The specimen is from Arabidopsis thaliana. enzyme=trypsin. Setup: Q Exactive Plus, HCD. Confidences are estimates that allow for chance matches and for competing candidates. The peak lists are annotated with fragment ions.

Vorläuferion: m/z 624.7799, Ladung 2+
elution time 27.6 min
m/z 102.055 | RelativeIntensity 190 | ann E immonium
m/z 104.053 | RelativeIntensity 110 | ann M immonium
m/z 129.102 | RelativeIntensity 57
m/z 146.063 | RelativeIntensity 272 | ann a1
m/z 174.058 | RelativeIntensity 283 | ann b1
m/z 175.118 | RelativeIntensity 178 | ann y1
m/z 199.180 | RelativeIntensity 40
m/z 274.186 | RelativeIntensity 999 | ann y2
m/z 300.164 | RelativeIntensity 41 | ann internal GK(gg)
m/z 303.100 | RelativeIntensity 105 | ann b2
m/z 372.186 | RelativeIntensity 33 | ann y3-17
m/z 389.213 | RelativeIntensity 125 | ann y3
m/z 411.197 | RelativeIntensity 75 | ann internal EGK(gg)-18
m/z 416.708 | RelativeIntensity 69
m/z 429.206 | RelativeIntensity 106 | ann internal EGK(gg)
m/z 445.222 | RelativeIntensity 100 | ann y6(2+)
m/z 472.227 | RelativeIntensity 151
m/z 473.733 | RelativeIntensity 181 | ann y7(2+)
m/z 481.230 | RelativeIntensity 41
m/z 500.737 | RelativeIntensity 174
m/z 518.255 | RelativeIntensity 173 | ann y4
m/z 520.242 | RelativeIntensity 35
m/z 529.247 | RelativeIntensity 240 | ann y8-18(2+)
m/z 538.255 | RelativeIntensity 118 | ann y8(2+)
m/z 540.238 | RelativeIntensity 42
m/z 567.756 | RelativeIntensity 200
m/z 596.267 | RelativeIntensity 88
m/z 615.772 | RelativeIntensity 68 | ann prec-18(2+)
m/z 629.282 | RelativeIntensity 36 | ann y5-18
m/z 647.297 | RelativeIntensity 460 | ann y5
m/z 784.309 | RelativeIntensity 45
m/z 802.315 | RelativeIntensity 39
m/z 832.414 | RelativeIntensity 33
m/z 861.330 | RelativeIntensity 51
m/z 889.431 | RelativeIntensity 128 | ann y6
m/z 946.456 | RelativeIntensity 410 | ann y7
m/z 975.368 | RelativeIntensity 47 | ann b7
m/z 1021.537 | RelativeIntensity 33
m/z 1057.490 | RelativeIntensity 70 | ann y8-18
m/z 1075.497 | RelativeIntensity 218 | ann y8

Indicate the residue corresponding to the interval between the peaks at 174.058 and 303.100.
Observed difference: 129.042. Matching residue: glutamate (E). Residue mass: 129.043.

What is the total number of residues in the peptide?
9 residues.

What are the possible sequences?
(ac)-MEGK(gg)EEDVR
Probability correct: 99%
Alternative assignments: none found

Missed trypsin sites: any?
None.